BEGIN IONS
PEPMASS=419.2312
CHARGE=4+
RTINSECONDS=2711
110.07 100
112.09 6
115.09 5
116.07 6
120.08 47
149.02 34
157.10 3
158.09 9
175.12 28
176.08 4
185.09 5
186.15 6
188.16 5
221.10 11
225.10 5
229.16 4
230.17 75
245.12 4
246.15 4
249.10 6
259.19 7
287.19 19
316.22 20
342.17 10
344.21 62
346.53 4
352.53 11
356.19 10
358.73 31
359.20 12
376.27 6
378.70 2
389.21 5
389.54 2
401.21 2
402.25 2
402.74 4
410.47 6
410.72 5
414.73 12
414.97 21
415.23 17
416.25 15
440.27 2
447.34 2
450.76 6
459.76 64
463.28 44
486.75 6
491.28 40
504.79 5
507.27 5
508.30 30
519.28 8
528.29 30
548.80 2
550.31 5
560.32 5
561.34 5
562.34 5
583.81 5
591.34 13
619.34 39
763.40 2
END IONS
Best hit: [TMT6plex]-GGFQHSDK[TMT6plex]PSR, probability 99%
Modifications: a TMT 6/10/11-plex tag on the N-terminus and a TMT 6/10/11-plex tag on K8
Molecular formula: C67[13C]8H118N20[15N]2O21
Monoisotopic mass: 1672.9051 Da
Error: -5.6 ppm
Cleavages seen: 9 of 10
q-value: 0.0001
Stretches of unproven order: P9-S10
Fragment assignments:
- y(1), 175.12
- y(3), 359.20
- y(4)++, 358.73
- y(5)++, 416.25
- y(6)++, 459.76
- y(7)++, 528.29
- y(7)+++, 352.53
- b(1), 287.19
- b(2), 344.21
- b(3), 491.28
- b(4), 619.34
- b(5)++, 378.70
- y(1)-NH3, 158.09
- y(2)-NH3, 245.12
- y(3)-NH3, 342.17
- y(6)-H2O++, 450.76
- y(7)-H2O++, 519.28
- y(8)-NH3++, 583.81
- a(1), 259.19
- a(2), 316.22
- a(3), 463.28
- a(4), 591.34
- prec-H2O++++, 414.73
- prec-NH3++++, 414.97
- internal PS-CO, 157.10
- internal PS, 185.09
- internal HS, 225.10
- internal SDK[TMT6plex], 560.32
- Imm-H, 110.07
- Imm-R-NH3, 112.09
- Imm-F, 120.08
- cleaved tag, 230.17
- prec-NH3++++ isotope, 415.23

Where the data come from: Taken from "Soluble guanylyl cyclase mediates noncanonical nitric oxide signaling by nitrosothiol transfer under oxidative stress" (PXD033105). The study's record names Mus musculus and Rattus norvegicus. The digesting enzyme was trypsin. For these measurements the instrument was Q Exactive HF.